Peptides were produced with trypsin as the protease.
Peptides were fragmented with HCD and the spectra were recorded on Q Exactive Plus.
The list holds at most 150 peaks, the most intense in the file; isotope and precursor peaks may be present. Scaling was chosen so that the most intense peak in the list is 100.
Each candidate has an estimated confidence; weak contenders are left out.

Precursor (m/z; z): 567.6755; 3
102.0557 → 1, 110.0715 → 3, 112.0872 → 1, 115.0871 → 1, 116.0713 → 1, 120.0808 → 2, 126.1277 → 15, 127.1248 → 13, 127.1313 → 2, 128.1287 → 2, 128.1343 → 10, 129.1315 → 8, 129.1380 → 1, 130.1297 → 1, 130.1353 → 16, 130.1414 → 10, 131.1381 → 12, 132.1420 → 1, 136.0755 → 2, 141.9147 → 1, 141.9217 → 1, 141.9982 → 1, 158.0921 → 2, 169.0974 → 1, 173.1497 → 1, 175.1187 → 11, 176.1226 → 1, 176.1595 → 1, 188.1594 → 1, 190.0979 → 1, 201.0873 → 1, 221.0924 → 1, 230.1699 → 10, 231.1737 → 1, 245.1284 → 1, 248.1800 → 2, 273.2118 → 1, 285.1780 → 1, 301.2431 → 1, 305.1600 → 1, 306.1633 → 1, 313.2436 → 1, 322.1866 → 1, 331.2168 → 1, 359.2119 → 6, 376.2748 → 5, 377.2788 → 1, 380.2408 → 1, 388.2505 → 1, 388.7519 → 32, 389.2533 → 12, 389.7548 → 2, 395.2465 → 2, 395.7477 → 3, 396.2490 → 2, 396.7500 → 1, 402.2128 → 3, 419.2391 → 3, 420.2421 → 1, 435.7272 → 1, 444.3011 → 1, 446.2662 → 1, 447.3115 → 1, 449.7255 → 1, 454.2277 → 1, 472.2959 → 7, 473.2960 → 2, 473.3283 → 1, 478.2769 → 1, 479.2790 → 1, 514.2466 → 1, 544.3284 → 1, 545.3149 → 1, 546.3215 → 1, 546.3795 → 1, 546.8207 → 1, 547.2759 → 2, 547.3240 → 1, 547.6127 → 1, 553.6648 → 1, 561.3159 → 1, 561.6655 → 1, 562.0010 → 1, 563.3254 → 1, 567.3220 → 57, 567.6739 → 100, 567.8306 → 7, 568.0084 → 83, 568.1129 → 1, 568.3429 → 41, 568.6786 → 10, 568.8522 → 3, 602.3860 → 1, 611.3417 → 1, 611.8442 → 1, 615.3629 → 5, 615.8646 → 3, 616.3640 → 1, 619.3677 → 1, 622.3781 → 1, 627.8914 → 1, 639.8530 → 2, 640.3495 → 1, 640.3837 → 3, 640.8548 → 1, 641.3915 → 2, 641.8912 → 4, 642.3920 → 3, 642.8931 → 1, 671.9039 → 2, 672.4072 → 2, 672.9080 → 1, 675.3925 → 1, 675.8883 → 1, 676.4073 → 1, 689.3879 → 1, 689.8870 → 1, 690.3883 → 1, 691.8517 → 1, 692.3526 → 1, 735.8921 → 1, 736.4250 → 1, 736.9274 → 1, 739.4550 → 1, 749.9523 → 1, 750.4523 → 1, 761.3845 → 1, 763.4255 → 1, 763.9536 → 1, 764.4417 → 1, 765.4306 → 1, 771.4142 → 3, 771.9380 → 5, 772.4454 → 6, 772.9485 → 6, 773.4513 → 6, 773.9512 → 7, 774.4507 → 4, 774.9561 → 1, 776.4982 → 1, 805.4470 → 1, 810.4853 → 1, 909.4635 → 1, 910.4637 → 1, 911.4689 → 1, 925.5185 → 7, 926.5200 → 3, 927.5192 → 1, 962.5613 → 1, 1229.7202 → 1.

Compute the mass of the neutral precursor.
The value is 1700.005 Da, the product of (m/z − 1.00728) and 3.

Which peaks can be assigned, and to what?
175.1187 [y1], 322.1866 [y2], 419.2391 [y3], 776.4982 [y4], 388.7519 [y4^2], 446.2662 [y5^2], 962.5613 [y6], 1229.7202 [y9], 615.3629 [y9^2], 671.9039 [y10^2], 359.2119 [b1], 472.2959 [b2], 640.3837 [b4], 739.4550 [b5], 810.4853 [b6], 925.5185 [b7], 641.8912 [b8^2], 763.9536 [b10^2], 158.0921 [y1-17], 305.1600 [y2-17], 402.2128 [y3-17], 380.2408 [y4-17^2], 622.3781 [b4-18], 331.2168 [a1], 444.3011 [a2], 561.6655 [p-18^3], 567.6739 [p^3], 169.0974 [int. PA], 245.1284 [int. PF], 454.2277 [int. PAVAD], 544.3284 [int. ADK[+229.1629]], 602.3860 [int. K[+229.1629]PF], 102.0557 [Imm-E], 112.0872 [Imm-R-17], 120.0808 [Imm-F], 230.1699 [intact tag], 126.1277 [tag reporter], 127.1248 [tag reporter], 127.1313 [tag reporter], 128.1287 [tag reporter], 128.1343 [tag reporter], 129.1315 [tag reporter], 129.1380 [tag reporter], 130.1297 [tag reporter], 130.1353 [tag reporter], 130.1414 [tag reporter], 131.1381 [tag reporter], 132.1420 [tag reporter M+1], 176.1226 [y1 M+1], 231.1737 [intact tag M+1], 389.2533 [y4^2 M+1], 389.7548 [y4^2 M+2], 420.2421 [y3 M+1], 473.2960 [b2 M+1], 562.0010 [p-18^3 M+1], 568.0084 [p^3 M+1], 568.3429 [p^3 M+2], 568.6786 [p^3 M+3], 615.8646 [y9^2 M+1], 616.3640 [y9^2 M+2], 641.3915 [b4 M+1], 642.3920 [b8^2 M+1], 642.8931 [b8^2 M+2], 672.4072 [y10^2 M+1], 672.9080 [y10^2 M+2], 926.5200 [b7 M+1], 927.5192 [b7 M+2]

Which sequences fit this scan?
1. [+229.1629]-ELPAVADK[+229.1629]PFR (99%)

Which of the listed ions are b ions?
b1, b2, b4, b5, b6, b7, b8 and b10.

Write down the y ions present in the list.
y1, y2, y3, y4, y5, y6, y9 and y10.

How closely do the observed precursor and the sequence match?
The theoretical m/z is 567.6748, which gives an error of +1.2 ppm.

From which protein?
4Fe-4S dicluster domain-containing protein (E8L03_10985, A0ABX6NFS2), residues 455 to 465; it is shared, with other genes numbering 1.